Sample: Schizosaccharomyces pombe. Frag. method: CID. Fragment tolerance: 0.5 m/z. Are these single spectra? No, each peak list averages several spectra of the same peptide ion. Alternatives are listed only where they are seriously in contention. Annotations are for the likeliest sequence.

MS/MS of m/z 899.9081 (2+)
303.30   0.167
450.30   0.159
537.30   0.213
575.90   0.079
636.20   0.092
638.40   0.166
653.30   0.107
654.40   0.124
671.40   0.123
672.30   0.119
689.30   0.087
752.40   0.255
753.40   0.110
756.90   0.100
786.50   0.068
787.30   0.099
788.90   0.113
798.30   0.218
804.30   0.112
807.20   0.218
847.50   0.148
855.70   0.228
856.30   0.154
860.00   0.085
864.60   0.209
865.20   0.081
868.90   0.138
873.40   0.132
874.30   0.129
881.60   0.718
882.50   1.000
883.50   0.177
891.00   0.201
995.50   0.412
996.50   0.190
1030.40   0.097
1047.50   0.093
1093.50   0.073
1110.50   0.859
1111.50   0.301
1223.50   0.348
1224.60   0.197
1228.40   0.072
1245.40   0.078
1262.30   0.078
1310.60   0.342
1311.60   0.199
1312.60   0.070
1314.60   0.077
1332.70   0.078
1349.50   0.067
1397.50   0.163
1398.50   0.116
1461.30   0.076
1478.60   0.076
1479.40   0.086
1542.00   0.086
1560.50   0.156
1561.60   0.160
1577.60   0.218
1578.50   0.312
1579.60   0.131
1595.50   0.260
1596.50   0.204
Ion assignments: 303.30 y3, 450.30 y4, 537.30 y5, 638.40 y6, 671.40 b7-H2O, 689.30 b7, 752.40 y7, 753.40 y7 13C, 786.50 b8-H2O, 787.30 b8-NH3, 804.30 b8, 807.20 y15++, 881.60 y8, 891.00 precursor-H2O++, 995.50 y9, 996.50 y9 13C, 1030.40 b10-NH3, 1047.50 b10, 1093.50 y10-NH3, 1110.50 y10, 1111.50 y10 13C, 1223.50 y11, 1224.60 y11 13C, 1245.40 b12-NH3, 1262.30 b12, 1310.60 y12, 1311.60 y12 13C, 1332.70 b13-NH3, 1349.50 b13, 1397.50 y13, 1398.50 y13 13C, 1478.60 b14-H2O, 1577.60 b15-H2O, 1595.50 b15, 1596.50 b15 13C
Leading candidate: GETNSSLDNENTSFVGK
Match confidence: 0.99
Modifications: none; Calculated monoisotopic mass: 1797.8017 Da; Matched intensity: 61%; Protein match: Nucleolar protein 12 (nop12, O13741); Location: 2-18